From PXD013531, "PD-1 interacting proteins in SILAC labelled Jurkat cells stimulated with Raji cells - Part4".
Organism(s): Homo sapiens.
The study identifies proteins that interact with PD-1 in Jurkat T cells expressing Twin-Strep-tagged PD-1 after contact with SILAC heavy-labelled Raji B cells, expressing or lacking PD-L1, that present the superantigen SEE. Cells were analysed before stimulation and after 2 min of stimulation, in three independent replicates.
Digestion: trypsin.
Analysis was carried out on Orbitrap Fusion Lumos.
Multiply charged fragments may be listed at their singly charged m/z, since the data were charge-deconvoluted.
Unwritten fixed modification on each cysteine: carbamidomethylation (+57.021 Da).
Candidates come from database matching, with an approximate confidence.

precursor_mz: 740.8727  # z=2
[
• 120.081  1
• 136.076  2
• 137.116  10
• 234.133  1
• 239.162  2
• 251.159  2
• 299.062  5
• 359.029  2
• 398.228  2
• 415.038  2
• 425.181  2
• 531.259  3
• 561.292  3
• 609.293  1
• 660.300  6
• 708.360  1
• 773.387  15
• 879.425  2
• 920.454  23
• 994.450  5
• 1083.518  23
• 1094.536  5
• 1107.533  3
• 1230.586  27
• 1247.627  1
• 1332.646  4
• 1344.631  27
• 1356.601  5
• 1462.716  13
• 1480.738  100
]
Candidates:
- K(+8)NFYFLEMNTR(+10) | 0.99
Elemental formula: C55[13C]12H99N11[15N]6O18S
Monoisotopic mass: 1479.7299 Da
Share of listed intensity explained: 80%
Bonds covered: 7 of 10
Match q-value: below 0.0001
From protein: Propionyl-CoA carboxylase alpha chain, mitochondrial (PCCA, P05165)
Neutral mass: 1479.731 Da
Order not fixed by the main ion series: M8-R11
Labelled peaks: precursor = 1480.738, y10 = 1344.631, y9 = 1230.586, y7 = 920.454, y8 = 1083.518, y6 = 773.387, y5 = 660.300, y4 = 531.259, b4 = 561.292, b2 = 251.159, b3 = 398.228, imm(Y) = 136.076, int NFY = 425.181, b2-NH3 = 234.133, imm(F) = 120.081, b5 = 708.360